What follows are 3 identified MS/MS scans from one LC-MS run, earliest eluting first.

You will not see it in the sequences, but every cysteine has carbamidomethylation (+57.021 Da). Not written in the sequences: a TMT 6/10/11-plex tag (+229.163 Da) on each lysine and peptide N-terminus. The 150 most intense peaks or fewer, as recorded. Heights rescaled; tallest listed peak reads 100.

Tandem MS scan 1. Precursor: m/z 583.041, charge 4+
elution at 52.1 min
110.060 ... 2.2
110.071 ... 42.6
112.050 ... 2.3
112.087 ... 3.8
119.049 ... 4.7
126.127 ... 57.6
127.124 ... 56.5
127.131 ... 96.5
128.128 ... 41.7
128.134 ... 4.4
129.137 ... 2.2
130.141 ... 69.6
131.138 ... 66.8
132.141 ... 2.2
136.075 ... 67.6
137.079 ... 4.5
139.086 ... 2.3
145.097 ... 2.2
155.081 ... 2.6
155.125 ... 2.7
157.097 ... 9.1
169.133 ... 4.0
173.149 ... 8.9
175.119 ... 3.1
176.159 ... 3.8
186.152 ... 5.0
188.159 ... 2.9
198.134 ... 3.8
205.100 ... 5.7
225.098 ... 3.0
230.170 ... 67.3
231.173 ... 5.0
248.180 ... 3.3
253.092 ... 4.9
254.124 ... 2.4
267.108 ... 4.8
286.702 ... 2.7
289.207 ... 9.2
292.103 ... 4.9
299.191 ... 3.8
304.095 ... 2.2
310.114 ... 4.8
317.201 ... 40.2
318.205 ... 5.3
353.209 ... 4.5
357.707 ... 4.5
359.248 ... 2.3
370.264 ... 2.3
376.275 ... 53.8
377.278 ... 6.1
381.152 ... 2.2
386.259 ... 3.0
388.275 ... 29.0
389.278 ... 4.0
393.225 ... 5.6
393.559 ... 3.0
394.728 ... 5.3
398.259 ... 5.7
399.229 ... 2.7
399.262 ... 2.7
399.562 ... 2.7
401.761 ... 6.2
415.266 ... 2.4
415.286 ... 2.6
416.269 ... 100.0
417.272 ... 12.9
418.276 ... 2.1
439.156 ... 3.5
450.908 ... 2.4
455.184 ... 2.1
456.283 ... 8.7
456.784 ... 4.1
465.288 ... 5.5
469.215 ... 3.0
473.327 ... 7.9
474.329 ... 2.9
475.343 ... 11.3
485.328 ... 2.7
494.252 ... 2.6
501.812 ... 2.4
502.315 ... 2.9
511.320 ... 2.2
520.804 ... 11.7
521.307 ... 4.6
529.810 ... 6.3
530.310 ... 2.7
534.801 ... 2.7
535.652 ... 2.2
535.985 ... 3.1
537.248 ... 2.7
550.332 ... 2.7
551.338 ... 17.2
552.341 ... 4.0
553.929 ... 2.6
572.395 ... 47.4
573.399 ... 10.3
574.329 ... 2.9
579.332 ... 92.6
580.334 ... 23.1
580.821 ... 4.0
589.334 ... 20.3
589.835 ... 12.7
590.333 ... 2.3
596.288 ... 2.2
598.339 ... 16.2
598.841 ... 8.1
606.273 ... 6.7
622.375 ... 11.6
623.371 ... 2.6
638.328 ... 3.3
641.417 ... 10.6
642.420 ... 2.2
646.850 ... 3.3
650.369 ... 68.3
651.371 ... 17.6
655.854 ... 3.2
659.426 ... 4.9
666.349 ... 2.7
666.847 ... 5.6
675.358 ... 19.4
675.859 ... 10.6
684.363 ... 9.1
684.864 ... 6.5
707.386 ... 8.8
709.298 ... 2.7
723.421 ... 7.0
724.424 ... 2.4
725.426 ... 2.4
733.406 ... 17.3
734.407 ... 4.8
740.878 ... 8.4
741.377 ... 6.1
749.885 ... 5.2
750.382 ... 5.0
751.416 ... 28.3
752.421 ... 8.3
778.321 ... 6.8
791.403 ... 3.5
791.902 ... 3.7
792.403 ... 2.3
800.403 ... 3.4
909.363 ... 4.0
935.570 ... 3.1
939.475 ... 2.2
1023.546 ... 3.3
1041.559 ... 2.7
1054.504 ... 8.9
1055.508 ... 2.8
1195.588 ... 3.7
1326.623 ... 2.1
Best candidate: SVYATMGDHENRS(ph)PVK
ID confidence: 99%
Also possible: none close
Assigned peaks: 110.071 = immonium H; 112.087 = immonium R-NH3; 126.127 = reporter ion; 127.124 = reporter ion; 127.131 = reporter ion; 128.128 = reporter ion; 128.134 = reporter ion; 129.137 = reporter ion; 130.141 = reporter ion; 131.138 = reporter ion; 132.141 = reporter ion iso1; 136.075 = immonium Y; 137.079 = immonium Y iso1; 225.098 = internal DH-CO; 230.170 = whole tag; 231.173 = whole tag iso1; 253.092 = internal DH; 267.108 = internal HE; 286.702 = y3^2+; 289.207 = a1; 304.095 = internal MGD; 310.114 = internal GDH; 317.201 = b1; 318.205 = b1 iso1; 359.248 = y1-NH3; 376.275 = y1; 377.278 = y1 iso1; 381.152 = internal HEN; 388.275 = a2; 389.278 = a2 iso1; 398.259 = b2-H2O; 399.262 = b2-H2O iso1; 416.269 = b2; 417.272 = b2 iso1; 418.276 = b2 iso2; 439.156 = internal GDHE; 456.283 = y6-H3PO4^2+; 456.784 = y6-H3PO4^2+ iso1; 475.343 = y2; 520.804 = y7-H3PO4^2+; 521.307 = y7-H3PO4^2+ iso1; 537.248 = internal HENR; 551.338 = a3; 552.341 = a3 iso1; 572.395 = y3; 573.399 = y3 iso1; 579.332 = b3; 580.334 = b3 iso1; 589.334 = y8-H3PO4^2+; 589.835 = y8-H3PO4^2+ iso1; 590.333 = y8-H3PO4^2+ iso2; 596.288 = b9^2+; 622.375 = a4; 638.328 = y8^2+; 641.417 = y4-H3PO4; 642.420 = y4-H3PO4 iso1; 646.850 = y9-H3PO4^2+; 650.369 = b4; 651.371 = b4 iso1; 675.358 = y10-H3PO4^2+; 675.859 = y10-H3PO4^2+ iso1; 723.421 = a5; 724.424 = a5 iso1; 733.406 = b5-H2O; 734.407 = b5-H2O iso1; 740.878 = y11-H3PO4^2+; 741.377 = y11-H3PO4^2+ iso1; 751.416 = b5; 752.421 = b5 iso1; 791.403 = y12-H3PO4^2+; 791.902 = y12-H3PO4^2+ iso1; 792.403 = y12-H3PO4^2+ iso2; 939.475 = b7; 1054.504 = b8; 1055.508 = b8 iso1

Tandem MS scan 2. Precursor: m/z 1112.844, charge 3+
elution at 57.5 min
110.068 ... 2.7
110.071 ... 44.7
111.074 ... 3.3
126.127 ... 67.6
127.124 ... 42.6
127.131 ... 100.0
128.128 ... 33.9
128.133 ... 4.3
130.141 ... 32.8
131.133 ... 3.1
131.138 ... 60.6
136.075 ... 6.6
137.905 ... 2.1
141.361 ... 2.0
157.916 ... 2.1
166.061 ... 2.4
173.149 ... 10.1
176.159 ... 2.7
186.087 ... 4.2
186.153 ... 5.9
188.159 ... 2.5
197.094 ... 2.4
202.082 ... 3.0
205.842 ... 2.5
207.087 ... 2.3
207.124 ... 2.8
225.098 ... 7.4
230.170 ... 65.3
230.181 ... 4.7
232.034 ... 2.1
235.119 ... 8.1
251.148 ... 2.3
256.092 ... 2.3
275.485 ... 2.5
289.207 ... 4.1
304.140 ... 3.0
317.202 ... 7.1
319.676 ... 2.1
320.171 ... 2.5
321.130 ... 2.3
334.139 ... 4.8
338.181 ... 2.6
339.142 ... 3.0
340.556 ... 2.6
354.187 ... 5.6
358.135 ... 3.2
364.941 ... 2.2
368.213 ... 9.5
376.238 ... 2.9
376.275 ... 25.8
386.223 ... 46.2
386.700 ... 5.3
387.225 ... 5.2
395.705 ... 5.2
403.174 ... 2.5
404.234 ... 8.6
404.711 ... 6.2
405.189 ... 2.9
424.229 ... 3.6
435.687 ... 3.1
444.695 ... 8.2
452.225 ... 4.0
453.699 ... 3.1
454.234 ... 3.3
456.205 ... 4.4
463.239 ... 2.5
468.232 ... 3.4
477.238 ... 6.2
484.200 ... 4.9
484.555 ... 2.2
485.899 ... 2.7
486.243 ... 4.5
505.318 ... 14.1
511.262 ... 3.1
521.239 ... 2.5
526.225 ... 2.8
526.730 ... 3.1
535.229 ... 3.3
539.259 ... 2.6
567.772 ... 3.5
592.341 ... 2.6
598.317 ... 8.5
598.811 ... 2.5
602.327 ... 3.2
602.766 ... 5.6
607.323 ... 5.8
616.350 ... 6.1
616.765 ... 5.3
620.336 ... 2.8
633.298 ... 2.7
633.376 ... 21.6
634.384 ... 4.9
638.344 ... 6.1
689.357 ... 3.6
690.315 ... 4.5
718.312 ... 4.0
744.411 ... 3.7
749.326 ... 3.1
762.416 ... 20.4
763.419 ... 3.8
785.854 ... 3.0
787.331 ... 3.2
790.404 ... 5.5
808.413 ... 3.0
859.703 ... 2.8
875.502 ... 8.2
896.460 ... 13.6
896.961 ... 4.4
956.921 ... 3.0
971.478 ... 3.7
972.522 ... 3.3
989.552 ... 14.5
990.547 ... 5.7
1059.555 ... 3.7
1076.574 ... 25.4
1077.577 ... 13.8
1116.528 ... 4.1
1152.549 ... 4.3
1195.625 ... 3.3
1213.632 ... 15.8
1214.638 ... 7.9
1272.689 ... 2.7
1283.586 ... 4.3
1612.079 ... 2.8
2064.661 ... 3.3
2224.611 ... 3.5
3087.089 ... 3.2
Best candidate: SS(ph)PHSTYYMGQSSSGGSIHSNLEQEK
ID confidence: 85%
Also possible: SSPHS(ph)TYYMGQSSSGGSIHSNLEQEK [10%]; S(ph)SPHSTYYMGQSSSGGSIHSNLEQEK [5%]
The fragments leave the site open.
Assigned peaks, assuming the first: 110.071 = immonium H; 111.074 = immonium H iso1; 126.127 = reporter ion; 127.124 = reporter ion; 127.131 = reporter ion; 128.128 = reporter ion; 128.133 = reporter ion; 130.141 = reporter ion; 131.133 = reporter ion; 131.138 = reporter ion; 136.075 = immonium Y; 186.087 = internal GQ; 202.082 = internal SN; 207.087 = internal HS-H2O; 207.124 = internal PH-CO; 225.098 = internal HS; 230.170 = whole tag; 235.119 = internal PH; 251.148 = internal IH; 289.207 = a1; 317.202 = b1; 320.171 = internal SIH-H2O; 321.130 = internal HSN-H2O; 338.181 = internal SIH; 339.142 = internal HSN; 354.187 = b5-H3PO4^2+; 376.275 = y1; 386.223 = b2-H3PO4; 387.225 = b2-H3PO4 iso1; 403.174 = b5^2+; 404.711 = b6-H3PO4^2+; 444.695 = b6-H2O^2+; 452.225 = internal IHSN; 453.699 = b6^2+; 456.205 = a2; 484.200 = b2; 486.243 = b7-H3PO4^2+; 505.318 = y2; 526.225 = b7-H2O^2+; 526.730 = b7-H2O^2+ iso1; 535.229 = b7^2+; 567.772 = b8-H3PO4^2+; 598.317 = y8-H2O^2+; 607.323 = y8^2+; 616.350 = y3-NH3; 616.765 = b8^2+; 620.336 = b4-H3PO4; 633.298 = b9-H3PO4^2+; 633.376 = y3; 634.384 = y3 iso1; 690.315 = a4; 718.312 = b4; 744.411 = y4-H2O; 749.326 = internal PHSTYY; 762.416 = y4; 763.419 = y4 iso1; 787.331 = b5-H2O; 808.413 = b6-H3PO4; 875.502 = y5; 956.921 = b17-H3PO4^2+; 971.478 = b7-H3PO4; 972.522 = y6-NH3; 989.552 = y6; 990.547 = y6 iso1; 1059.555 = y7-NH3; 1076.574 = y7; 1077.577 = y7 iso1; 1195.625 = y8-H2O; 1213.632 = y8; 1214.638 = y8 iso1

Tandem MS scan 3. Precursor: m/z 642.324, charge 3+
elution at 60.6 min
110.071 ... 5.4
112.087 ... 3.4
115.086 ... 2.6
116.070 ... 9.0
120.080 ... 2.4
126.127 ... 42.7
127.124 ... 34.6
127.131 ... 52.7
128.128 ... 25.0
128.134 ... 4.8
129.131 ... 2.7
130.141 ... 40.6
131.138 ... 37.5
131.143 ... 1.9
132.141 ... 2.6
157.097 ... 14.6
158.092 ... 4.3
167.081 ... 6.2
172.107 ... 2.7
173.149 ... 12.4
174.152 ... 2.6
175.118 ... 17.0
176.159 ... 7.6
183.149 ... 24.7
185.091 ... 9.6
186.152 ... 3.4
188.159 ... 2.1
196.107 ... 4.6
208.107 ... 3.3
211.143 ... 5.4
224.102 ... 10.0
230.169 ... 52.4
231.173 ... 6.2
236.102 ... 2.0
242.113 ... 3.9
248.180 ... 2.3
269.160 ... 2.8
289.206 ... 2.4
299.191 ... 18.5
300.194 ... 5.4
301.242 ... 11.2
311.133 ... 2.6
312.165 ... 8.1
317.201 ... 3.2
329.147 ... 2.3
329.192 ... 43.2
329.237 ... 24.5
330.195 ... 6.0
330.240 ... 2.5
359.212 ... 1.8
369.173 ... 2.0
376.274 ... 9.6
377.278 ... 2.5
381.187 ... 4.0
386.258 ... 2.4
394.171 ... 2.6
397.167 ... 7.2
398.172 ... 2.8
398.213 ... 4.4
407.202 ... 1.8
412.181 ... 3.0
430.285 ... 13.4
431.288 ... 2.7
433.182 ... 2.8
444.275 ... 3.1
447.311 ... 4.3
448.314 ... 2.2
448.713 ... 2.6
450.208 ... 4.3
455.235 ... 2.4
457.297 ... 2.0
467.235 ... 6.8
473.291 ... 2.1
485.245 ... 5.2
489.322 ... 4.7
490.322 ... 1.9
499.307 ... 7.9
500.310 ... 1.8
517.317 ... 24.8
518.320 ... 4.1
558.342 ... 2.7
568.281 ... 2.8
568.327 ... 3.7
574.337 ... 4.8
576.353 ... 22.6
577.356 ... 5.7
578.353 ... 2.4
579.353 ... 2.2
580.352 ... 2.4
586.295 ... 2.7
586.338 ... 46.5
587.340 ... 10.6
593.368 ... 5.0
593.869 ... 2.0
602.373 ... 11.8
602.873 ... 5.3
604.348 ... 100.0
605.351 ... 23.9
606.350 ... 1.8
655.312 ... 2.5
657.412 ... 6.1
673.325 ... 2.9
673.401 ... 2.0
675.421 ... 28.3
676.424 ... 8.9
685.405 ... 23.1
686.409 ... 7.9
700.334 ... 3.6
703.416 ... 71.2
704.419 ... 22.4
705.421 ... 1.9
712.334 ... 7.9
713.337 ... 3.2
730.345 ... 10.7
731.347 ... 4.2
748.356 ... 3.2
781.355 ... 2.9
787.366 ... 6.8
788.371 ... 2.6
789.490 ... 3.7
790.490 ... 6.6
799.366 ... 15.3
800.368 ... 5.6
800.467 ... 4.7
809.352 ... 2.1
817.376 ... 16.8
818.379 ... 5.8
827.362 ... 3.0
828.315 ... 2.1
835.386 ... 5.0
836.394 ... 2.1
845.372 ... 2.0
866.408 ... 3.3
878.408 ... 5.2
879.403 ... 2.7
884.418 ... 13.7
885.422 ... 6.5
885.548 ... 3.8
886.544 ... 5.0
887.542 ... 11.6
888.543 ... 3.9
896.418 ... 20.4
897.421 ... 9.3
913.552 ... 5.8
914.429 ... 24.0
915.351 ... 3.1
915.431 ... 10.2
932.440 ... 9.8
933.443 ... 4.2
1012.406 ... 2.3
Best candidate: VTSSVPLPSGSTSS(ph)PGR
ID confidence: 95%
Also possible: none close
Assigned peaks: 112.087 = immonium R-NH3; 126.127 = reporter ion; 127.124 = reporter ion; 127.131 = reporter ion; 128.128 = reporter ion; 128.134 = reporter ion; 129.131 = reporter ion; 130.141 = reporter ion; 131.138 = reporter ion; 131.143 = reporter ion; 132.141 = reporter ion iso1; 157.097 = internal PS-CO; 158.092 = y1-NH3; 167.081 = internal PS-H2O; 175.118 = y1; 183.149 = internal PL-CO; 185.091 = internal PS; 211.143 = internal PL; 224.102 = internal PSG-H2O; 230.169 = whole tag; 231.173 = whole tag iso1; 242.113 = internal PSG; 301.242 = a1; 312.165 = y3-NH3; 329.147 = internal PSGS; 329.192 = y3; 329.237 = b1; 330.195 = y3 iso1; 330.240 = b1 iso1; 398.213 = y4-H3PO4; 430.285 = b2; 431.288 = b2 iso1; 485.245 = y5-H3PO4; 489.322 = a3; 490.322 = a3 iso1; 499.307 = b3-H2O; 500.310 = b3-H2O iso1; 517.317 = b3; 518.320 = b3 iso1; 576.353 = a4; 577.356 = a4 iso1; 586.295 = y6-H3PO4; 586.338 = b4-H2O; 587.340 = b4-H2O iso1; 604.348 = b4; 605.351 = b4 iso1; 606.350 = b4 iso2; 673.325 = y7-H3PO4; 675.421 = a5; 676.424 = a5 iso1; 685.405 = b5-H2O; 686.409 = b5-H2O iso1; 703.416 = b5; 704.419 = b5 iso1; 705.421 = b5 iso2; 730.345 = y8-H3PO4; 731.347 = y8-H3PO4 iso1; 800.467 = b6; 817.376 = y9-H3PO4; 818.379 = y9-H3PO4 iso1; 828.315 = y8; 913.552 = b7; 914.429 = y10-H3PO4; 915.351 = y9; 915.431 = y10-H3PO4 iso1; 1012.406 = y10

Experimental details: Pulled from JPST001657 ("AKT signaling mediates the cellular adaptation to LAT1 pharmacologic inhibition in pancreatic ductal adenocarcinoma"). The sample originates from Homo sapiens. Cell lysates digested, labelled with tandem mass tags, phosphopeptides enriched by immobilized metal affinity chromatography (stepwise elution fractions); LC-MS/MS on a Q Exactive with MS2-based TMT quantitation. Protein cleavage by trypsin. The spectra were recorded on Q Exactive.